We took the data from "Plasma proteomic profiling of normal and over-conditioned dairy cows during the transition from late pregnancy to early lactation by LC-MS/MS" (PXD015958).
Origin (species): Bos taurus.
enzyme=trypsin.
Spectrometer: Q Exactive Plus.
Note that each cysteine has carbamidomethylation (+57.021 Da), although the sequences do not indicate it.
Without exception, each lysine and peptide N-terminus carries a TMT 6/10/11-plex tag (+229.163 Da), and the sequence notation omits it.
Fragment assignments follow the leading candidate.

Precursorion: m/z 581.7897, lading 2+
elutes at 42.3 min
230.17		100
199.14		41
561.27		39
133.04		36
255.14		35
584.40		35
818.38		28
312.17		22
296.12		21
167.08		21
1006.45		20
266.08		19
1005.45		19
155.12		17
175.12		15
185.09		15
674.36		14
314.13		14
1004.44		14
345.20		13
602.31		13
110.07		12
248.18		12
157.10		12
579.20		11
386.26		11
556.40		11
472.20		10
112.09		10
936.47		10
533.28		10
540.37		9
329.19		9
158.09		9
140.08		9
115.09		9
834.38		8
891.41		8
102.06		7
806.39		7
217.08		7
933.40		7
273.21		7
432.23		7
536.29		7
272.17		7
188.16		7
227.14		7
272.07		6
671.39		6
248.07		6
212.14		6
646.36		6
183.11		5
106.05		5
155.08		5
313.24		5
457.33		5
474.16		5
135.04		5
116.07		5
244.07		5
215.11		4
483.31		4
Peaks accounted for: 175.12 (y1), 272.17 (y2), 329.19 (y3), 602.31 (y5), 818.38 (y7), 345.20 (b1), 432.23 (b2), 561.27 (b3), 674.36 (b4), 834.38 (b5), 891.41 (b6), 158.09 (y1-NH3), 255.14 (y2-NH3), 312.17 (y3-NH3), 472.20 (y4-NH3), 533.28 (a3), 646.36 (a4), 806.39 (a5), 102.06 (imm E), 112.09 (imm R-NH3), 133.04 (imm C(cam)), 230.17 (whole tag)
Assignment: DSELCGPR
Certainty: confident, 99%
PTMs: only the fixed ones | Elemental formula: C44[13C]4H80N13[15N]O17S | Calculated mass: 1161.5651 Da | Precursor error: -0.2 ppm | Cleavages seen: 7 of 7 | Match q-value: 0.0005 | Order not fixed by the main ion series: none